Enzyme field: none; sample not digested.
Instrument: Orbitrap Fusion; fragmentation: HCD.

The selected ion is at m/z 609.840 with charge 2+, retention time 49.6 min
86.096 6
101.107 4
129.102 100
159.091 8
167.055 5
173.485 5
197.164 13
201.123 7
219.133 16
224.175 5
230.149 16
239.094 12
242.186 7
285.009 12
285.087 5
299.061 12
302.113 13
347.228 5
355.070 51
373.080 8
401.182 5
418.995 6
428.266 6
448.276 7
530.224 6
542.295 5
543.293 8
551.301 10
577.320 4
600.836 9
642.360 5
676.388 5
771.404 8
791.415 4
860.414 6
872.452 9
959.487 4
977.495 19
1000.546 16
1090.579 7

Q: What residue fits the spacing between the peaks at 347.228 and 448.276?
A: Difference 101.048, in line with threonine (T) (residue mass 101.048).

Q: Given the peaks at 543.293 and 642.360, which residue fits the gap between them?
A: Observed difference: 99.067. Matching residue: valine (V). Residue mass: 99.068.

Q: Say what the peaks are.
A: 219.13 y2+ | 347.23 y3+ | 448.28 y4+ | 577.32 y5+ | 676.39 y6+ | 791.42 y7+ | 977.50 y8+ | 1090.58 y9+ | 242.19 b2+ | 428.27 b3+ | 543.29 b4+ | 642.36 b5+ | 771.40 b6+ | 872.45 b7+ | 1000.55 b8+ | 551.30 b9++ | 201.12 y2-H2O+ | 959.49 y8-H2O+ | 224.18 b2-H2O+ | 542.30 b9-H2O++ | 101.11 a1+ | 600.84 precursor-H2O++ | 230.15 int(TK) | 302.11 int(WD) | 401.18 int(WDV) | 530.22 int(WDVE) | 86.10 imm. L/I | 159.09 imm. W

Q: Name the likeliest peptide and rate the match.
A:
- KIWDVETKTV (prob. 99%)

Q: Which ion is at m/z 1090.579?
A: What appears at m/z 1090.579 is y9+, namely the last 9 residues (IWDVETKTV), charge 1+.

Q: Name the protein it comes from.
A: Gem-associated protein 5 (GEMIN5, Q8TEQ6), residues 92 to 101.

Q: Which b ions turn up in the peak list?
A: b2, b3, b4, b5, b6, b7, b8 and b9.